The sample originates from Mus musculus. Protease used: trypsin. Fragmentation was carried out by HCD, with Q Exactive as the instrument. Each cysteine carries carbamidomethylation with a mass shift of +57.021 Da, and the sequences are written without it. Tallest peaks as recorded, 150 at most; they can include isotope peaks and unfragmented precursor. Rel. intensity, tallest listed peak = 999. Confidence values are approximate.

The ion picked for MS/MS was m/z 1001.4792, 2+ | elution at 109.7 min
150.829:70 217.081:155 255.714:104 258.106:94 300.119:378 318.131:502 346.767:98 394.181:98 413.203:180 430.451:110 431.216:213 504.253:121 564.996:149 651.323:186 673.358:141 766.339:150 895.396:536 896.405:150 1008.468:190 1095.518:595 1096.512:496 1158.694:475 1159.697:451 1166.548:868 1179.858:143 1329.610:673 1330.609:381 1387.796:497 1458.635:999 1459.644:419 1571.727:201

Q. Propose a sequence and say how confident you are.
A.
1. TDTLIEYASLEDFQNSR, very high, 99%

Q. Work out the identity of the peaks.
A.
504.253 → y4
651.323 → y5
766.339 → y6
895.396 → y7
1008.468 → y8
1095.518 → y9
1166.548 → y10
1329.610 → y11
1458.635 → y12
1571.727 → y13
217.081 → b2
318.131 → b3
431.216 → b4
300.119 → b3-H2O
413.203 → b4-H2O
896.405 → y7 isotope
1096.512 → y9 isotope
1330.609 → y11 isotope
1459.644 → y12 isotope

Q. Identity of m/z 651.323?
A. m/z 651.323 corresponds to y5, i.e. the last 5 residues (FQNSR), charge 1+.